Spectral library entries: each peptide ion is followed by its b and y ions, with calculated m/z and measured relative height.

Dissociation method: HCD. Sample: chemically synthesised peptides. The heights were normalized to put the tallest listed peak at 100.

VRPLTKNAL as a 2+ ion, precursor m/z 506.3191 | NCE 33
132.102	11	y1
203.139	21	y2
256.177	47	b2
284.184	1	b5++
317.182	7	y3
348.232	11	b6++
353.230	2	b3
378.734	3	y7++
405.253	69	b7++
440.772	72	b8++
445.277	9	y4
456.785	3	y8++
466.314	23	b4
546.325	7	y5
567.361	49	b5
695.456	100	b6
756.461	24	y7
809.499	23	b7
880.536	5	b8

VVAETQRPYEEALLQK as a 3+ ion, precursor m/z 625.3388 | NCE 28
147.113	3	y1
199.144	18	b2
270.181	3	b3
275.171	3	y2
388.255	2	y3
501.340	1	y4
587.299	1	b10++
623.843	2	y10++
687.338	1	b12++
687.872	3	y11++
738.396	12	y12++
802.918	13	y13++
838.436	100	y14++
887.970	12	y15++
1090.578	1	y9

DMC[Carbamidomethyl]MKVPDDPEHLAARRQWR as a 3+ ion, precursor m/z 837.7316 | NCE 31
175.119	7	y1
407.105	30	b3
538.146	8	b4
597.342	12	y9++
666.241	5	b5
710.389	100	y11++
765.309	24	b6
767.903	26	y12++
873.943	70	y14++
923.477	30	y15++
987.524	19	y16++
1053.045	6	y17++
1092.416	8	b9

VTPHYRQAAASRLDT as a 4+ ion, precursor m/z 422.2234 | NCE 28
120.066	10	y1
201.123	14	b2
218.121	1	b4++
235.092	2	y2
318.503	3	b8+++
331.677	1	y6++
342.182	3	b9+++
348.177	1	y3
417.886	1	y11+++
441.733	2	b7++
446.906	2	b12+++
463.573	100	y12+++
477.251	10	b8++
495.923	77	y13+++
504.278	4	y4
512.770	9	b9++
522.943	3	b14+++
529.606	32	y14+++
544.794	5	y10++
548.288	1	b10++
591.310	18	y5
626.326	40	y11++
662.347	21	y6
694.855	37	y12++
733.384	5	y7
743.381	3	y13++
804.421	1	y8
932.480	1	y9

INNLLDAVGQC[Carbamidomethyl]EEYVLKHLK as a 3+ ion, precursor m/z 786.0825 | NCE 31
147.113	5	y1
228.134	80	b2
260.197	11	y2
342.177	100	b3
397.256	34	y3
450.787	2	y7++
455.261	29	b4
525.351	18	y4
568.345	5	b5
638.435	21	y5
659.845	9	y10++
683.372	1	b6
723.874	4	y11++
737.503	9	y6
752.385	54	y12++
801.919	31	y13++
837.438	33	y14++
894.951	62	y15++
951.493	68	y16++
1008.035	17	y17++
1029.609	9	y8
1049.025	4	b18++
1065.057	19	y18++
1105.567	1	b19++
1122.078	10	y19++
1158.652	9	y9
1318.682	14	y10
1446.741	3	y11
1503.762	18	y12
1602.831	2	y13

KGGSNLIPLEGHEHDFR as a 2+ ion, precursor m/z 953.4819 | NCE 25
175.119	6	y1
322.187	41	y2
437.214	3	y3
557.304	7	b6
574.273	7	y4
618.791	3	y10++
670.388	72	b7
860.924	4	y15++
889.434	10	y16++
897.396	11	y7
1009.568	9	b10
1139.523	4	y9
1236.576	100	y10
1332.691	3	b13
1349.660	9	y11
1576.787	3	y13
1584.776	18	b15

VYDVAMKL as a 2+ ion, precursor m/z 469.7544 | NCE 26
132.102	3	y1
260.197	18	y2
263.139	26	b2
378.166	22	b3
391.237	9	y3
420.220	3	y7++
462.274	19	y4
477.234	1	b4
548.271	3	b5
561.343	19	y5
676.370	100	y6
679.312	2	b6
839.433	48	y7

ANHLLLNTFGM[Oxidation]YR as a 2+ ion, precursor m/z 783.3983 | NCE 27
175.119	36	y1
323.146	83	b3
436.230	83	b4
549.314	64	b5
662.398	31	b6
690.858	49	y11++
747.880	20	y12++
790.355	27	y6
904.398	78	y7
1017.482	82	y8
1130.566	100	y9
1243.650	39	y10